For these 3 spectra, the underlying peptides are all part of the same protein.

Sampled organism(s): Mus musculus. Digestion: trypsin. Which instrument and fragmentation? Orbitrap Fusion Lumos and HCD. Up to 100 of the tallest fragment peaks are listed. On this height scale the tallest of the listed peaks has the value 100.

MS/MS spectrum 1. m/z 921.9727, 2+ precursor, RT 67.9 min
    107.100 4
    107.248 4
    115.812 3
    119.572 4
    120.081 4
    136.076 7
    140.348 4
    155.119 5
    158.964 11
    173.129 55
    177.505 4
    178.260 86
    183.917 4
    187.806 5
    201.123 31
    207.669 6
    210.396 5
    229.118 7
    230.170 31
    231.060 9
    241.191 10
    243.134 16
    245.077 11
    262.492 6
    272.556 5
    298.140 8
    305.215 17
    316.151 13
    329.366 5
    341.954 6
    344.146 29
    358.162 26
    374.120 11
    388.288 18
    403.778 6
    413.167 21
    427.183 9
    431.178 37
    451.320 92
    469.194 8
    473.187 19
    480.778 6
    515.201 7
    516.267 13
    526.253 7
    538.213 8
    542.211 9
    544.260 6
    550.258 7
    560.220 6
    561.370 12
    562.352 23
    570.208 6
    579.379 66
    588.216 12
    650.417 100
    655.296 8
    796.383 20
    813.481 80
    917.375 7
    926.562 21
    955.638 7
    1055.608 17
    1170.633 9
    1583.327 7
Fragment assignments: y3 650.417, y1 451.320, y4 813.481, y2 579.379, a2 173.129, b4 431.178, b2 201.123, IDD internal 344.146, DLE internal 358.162, y2-NH3 562.352, y5 926.562, b4-H2O 413.167, DDLE internal 473.187, tag ion 305.215, y6 1055.608, LE internal 243.134, b3 316.151, a5 516.267, y2-H2O 561.370, ED internal 245.077, EDE internal 374.120, y7 1170.633, DD internal 231.060, b6-H2O 655.296, b3-H2O 298.140, b8 917.375, Imm-Y 136.076, b5-H2O 526.253, ID internal 229.118, b5 544.260
Best hit: SIDDLEDELYAQK[+304.2071] (99%)

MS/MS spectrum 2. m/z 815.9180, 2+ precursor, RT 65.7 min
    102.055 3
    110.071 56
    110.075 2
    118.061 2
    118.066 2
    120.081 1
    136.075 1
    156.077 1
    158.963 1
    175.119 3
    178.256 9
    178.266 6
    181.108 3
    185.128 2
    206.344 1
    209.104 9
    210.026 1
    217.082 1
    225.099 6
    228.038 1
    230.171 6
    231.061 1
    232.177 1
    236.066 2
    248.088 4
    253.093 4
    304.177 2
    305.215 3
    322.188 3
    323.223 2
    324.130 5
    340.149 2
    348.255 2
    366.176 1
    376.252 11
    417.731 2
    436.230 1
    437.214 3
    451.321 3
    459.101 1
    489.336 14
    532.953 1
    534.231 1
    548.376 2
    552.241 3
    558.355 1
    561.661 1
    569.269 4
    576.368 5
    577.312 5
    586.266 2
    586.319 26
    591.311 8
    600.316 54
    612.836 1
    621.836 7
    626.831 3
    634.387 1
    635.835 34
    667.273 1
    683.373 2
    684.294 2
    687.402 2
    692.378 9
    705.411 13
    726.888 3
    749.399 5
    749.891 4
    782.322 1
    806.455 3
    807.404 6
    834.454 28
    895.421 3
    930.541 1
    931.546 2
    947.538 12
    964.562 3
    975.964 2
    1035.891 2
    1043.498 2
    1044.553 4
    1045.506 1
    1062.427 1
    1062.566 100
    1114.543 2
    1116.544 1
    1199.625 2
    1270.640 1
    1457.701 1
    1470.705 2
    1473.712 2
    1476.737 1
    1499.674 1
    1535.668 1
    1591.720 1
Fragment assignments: b7 1062.566, Imm-H 110.071, b8 2+ 600.316, b9 2+ 635.835, b5 834.454, b2 489.336, b4 705.411, b6 947.538, b1 376.252, HA internal 209.104, b10 2+ 692.378, b8-H2O 2+ 591.311, DH-CO internal 225.099, prec-NH3 2+ 807.404, b3 576.368, b11 2+ 749.399, DHA internal 324.130, b7-H2O 1044.553, y5 569.269, DH internal 253.093, y2 248.088, b9-H2O 2+ 626.831, tag ion 305.215, HAL internal 322.188, y5-NH3 552.241, a5 806.455, LDHA internal 437.214, Imm-E 102.055, HA-CO internal 181.108, b10-H2O 2+ 683.373, b8 1199.625, b4-H2O 687.402, a1 348.255, y6 684.294, a3 548.376, AL internal 185.128, SE internal 217.082, y2-NH3 231.061, b3-H2O 558.355, y6-NH3 667.273, HALN internal 436.230, LDH internal 366.176
Best hit: [+304.2071]-AISEELDHALND (99%)

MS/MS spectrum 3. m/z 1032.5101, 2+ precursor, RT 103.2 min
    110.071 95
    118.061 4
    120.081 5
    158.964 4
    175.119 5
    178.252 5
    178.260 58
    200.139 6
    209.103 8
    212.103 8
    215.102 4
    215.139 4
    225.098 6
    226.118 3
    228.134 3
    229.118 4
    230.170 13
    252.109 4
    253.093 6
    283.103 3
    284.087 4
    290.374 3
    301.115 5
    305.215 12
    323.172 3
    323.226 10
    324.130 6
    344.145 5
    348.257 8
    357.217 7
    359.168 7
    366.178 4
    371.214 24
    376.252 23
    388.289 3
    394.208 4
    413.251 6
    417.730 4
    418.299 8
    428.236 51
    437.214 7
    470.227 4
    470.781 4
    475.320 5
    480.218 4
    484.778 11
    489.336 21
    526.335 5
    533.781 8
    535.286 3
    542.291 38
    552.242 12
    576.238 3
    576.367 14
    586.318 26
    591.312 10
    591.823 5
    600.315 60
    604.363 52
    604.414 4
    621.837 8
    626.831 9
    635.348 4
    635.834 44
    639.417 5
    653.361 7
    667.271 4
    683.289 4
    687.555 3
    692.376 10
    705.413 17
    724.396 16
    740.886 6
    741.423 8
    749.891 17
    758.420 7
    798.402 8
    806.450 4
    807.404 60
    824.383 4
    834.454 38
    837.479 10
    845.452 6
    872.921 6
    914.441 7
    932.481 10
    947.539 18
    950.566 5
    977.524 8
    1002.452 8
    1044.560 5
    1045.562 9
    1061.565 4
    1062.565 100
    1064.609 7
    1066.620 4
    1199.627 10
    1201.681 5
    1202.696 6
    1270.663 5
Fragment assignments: b7 1062.565, Imm-H 110.071, b12 2+ 807.404, b8 2+ 600.315, b9 2+ 635.834, b5 834.454, b1 376.252, b2 489.336, b6 947.539, b4 705.413, b11 2+ 749.891, b3 576.367, tag ion 305.215, b8-H2O 2+ 591.312, b10 2+ 692.376, b8 1199.627, b9-H2O 2+ 626.831, HA internal 209.103, a1 348.257, b12-H2O 2+ 798.402, y9 1002.452, b14-H2O 2+ 914.441, LDHA internal 437.214, DHA internal 324.130, DH-CO internal 225.098, b11-H2O 2+ 740.886, b13 2+ 872.921, DH internal 253.093, LN[+0.9840]D internal 344.145, b9 1270.663, b7-H2O 1044.560, LDH internal 366.178, LD internal 229.118
Best hit: [+304.2071]-AISEELDHALN[+0.9840]DMTSI (99%)

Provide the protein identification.
Tropomyosin alpha-1 chain (Tpm1, P58771).

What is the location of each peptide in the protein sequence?
SIDDLEDELYAQK (252-264), AISEELDHALND (269-280), AISEELDHALNDMTSI (269-284).

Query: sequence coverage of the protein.
10% of the sequence (29 out of 284 residues).